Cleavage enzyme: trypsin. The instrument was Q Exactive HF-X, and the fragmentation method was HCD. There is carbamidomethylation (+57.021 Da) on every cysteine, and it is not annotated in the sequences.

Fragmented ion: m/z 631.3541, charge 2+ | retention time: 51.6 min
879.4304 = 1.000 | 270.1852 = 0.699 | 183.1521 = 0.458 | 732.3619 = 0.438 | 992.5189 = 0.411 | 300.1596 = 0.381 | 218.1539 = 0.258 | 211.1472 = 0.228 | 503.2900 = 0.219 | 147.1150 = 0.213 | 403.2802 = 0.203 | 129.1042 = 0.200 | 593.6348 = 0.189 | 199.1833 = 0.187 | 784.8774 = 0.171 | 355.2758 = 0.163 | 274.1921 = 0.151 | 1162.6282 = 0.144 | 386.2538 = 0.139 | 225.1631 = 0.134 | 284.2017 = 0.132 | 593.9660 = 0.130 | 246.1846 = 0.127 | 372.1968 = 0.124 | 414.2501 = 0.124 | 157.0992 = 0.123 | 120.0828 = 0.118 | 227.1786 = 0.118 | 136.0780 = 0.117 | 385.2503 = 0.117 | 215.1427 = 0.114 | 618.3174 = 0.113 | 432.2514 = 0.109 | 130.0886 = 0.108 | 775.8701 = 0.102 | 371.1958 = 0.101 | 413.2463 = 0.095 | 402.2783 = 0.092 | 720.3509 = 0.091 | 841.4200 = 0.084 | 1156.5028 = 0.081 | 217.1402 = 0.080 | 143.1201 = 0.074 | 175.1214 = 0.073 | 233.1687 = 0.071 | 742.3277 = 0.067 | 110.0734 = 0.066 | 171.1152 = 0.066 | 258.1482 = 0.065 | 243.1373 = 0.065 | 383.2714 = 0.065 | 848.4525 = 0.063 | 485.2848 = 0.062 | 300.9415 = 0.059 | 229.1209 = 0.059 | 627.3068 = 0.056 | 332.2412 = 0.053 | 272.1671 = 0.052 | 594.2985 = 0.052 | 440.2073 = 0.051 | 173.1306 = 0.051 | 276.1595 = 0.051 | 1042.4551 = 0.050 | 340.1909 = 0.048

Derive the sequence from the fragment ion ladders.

The uncharged mass of the precursor at m/z 631.3541 (2+) is 1260.694 Da.

y ions: C-terminus first, starting mass water plus a proton (19.018):
y1 147.1150: +128.0972 = K
y2 246.1846: +99.0696 = V
y ion 432.2514: +186.0668 = a gap that could be W, or A + D, or E + G
y ion 503.2900: +71.0386 = A
y ion 618.3174: +115.0274 = D
y ion 732.3619: +114.0445 = N
y ion 879.4304: +147.0685 = F
y ion 992.5189: +113.0885 = L/I
y ion 1162.6282: +170.1093 = a gap that could be A + V, or G + L/I
Difference between MH+ and the last y ion: 99.07 = V

We read the b series from the N-terminus, starting from a proton (1.007):
b ion 157.0992: +156.0919 = a gap that could be R, or G + V
b ion 270.1852: +113.0860 = L/I
b ion 383.2714: +113.0862 = L/I

b 157.0992 plus y 1162.6282 differs from the neutral mass plus two protons by 57.02 = G

That gives VGLLFNDA<gap 186.0668>VK; these steps do not settle the rest. Read L as L or I.

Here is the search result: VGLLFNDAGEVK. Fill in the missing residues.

Gap 186.0668 -> GE (186.064)
Total: 1260.671 Da calculated, 1260.694 Da from the precursor.

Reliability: 0.99
Annotation:
879.4304 → y8
270.1852 → b3
732.3619 → y7
992.5189 → y9
503.2900 → y5
147.1150 → y1
129.1042 → a2
199.1833 → LL-CO internal
355.2758 → a4
1162.6282 → y11
284.2017 → GLL internal
246.1846 → y2
157.0992 → b2
120.0828 → Imm-F
227.1786 → LL internal
618.3174 → y6
432.2514 → y4
130.0886 → y1-NH3
143.1201 → GL-CO internal
171.1152 → GL internal
383.2714 → b4
229.1209 → EV internal